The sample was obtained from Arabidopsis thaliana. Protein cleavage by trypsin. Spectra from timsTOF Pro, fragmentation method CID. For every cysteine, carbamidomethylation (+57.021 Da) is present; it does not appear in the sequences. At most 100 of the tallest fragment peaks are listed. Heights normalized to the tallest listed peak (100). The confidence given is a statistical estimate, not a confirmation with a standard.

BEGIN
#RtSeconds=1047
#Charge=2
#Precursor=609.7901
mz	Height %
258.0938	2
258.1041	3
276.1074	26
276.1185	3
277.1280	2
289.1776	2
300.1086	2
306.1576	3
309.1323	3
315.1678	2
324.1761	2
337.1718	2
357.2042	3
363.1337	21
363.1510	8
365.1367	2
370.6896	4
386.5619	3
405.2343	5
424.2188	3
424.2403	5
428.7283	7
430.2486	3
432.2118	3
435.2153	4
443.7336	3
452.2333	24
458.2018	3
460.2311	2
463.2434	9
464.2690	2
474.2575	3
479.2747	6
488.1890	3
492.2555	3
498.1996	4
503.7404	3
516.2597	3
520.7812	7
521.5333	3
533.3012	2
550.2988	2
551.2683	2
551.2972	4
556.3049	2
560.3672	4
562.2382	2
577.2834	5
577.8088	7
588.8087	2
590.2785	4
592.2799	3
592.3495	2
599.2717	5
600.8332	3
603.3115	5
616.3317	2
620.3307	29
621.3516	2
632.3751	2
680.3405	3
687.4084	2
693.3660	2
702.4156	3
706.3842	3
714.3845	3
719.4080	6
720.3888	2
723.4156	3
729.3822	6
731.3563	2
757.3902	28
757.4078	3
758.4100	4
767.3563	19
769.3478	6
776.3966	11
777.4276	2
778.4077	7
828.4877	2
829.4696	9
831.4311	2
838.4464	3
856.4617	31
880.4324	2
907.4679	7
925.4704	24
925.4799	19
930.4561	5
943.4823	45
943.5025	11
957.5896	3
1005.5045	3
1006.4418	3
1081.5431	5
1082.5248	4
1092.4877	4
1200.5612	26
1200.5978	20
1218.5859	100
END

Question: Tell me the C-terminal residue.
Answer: That is cysteine (C).

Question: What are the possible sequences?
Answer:
- HSNIPAHVSPC [0.99]

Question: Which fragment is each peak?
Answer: 258.0938 = y2-H2O | 276.1074 = y2 | 306.1576 = int(PAH) | 315.1678 = int(SNI) | 363.1337 = y3 | 428.7283 = b8++ | 452.2333 = b4 | 463.2434 = b9-H2O++ | 520.7812 = b10++ | 599.2717 = y5 | 620.3307 = b6 | 729.3822 = a7 | 757.3902 = b7 | 767.3563 = y7 | 838.4464 = b8-H2O | 856.4617 = b8 | 880.4324 = y8 | 925.4704 = b9-H2O | 943.4823 = b9 | 1218.5859 = prec

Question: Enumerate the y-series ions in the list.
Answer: y2, y3, y5, y7 and y8.

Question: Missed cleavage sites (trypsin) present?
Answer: None.

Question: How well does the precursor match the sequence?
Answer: The m/z calculates to 609.7878, so the error is +3.7 ppm.